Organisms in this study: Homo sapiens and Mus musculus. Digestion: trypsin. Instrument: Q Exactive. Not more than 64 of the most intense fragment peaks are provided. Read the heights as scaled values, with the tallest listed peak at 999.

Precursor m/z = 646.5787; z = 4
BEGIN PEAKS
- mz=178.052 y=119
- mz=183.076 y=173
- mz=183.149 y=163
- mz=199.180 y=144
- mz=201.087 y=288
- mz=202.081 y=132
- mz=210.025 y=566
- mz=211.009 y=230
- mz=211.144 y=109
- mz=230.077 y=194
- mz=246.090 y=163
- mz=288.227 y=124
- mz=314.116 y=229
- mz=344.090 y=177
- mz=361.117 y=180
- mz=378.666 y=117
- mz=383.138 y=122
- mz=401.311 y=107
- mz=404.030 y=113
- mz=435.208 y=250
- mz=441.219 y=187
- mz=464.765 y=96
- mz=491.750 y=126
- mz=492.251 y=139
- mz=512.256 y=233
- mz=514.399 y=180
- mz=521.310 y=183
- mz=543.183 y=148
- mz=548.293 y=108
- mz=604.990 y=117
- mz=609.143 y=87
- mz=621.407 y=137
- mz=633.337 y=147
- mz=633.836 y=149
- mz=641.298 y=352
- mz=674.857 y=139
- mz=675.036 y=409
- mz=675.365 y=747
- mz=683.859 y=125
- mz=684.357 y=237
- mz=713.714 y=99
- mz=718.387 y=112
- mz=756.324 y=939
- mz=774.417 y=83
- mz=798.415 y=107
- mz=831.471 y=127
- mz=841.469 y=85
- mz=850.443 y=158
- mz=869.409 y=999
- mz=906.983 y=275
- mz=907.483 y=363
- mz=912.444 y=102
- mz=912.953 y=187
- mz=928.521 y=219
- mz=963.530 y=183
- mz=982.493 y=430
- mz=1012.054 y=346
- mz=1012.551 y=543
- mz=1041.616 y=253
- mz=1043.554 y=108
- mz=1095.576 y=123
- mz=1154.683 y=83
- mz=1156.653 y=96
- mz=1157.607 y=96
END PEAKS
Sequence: EAMNDPLLERYGVIILDEAHER - firm, 99%
PTMs: none; Error: +2.2 ppm; Intensity explained: 64%; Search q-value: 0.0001; Precursor neutral mass: 2582.286 Da
What each peak is: 441.219 [y3] | 512.256 [y4] | 641.298 [y5] | 756.324 [y6] | 378.666 [y6++] | 869.409 [y7] | 435.208 [y7++] | 982.493 [y8] | 491.750 [y8++] | 1095.576 [y9] | 548.293 [y9++] | 850.443 [y14++] | 906.983 [y15++] | 604.990 [y15+++] | 963.530 [y16++] | 1012.054 [y17++] | 675.036 [y17+++] | 201.087 [b2] | 183.076 [b2-H2O] | 314.116 [b3-H2O] | 543.183 [b5-H2O] | 183.149 [internal PL-CO] | 202.081 [internal ND-CO] | 211.144 [internal PL] | 230.077 [internal ND] | 246.090 [internal MN] | 361.117 [internal MND] | 492.251 [y8++ M+1] | 675.365 [y17+++ M+1] | 907.483 [y15++ M+1] | 1012.551 [y17++ M+1]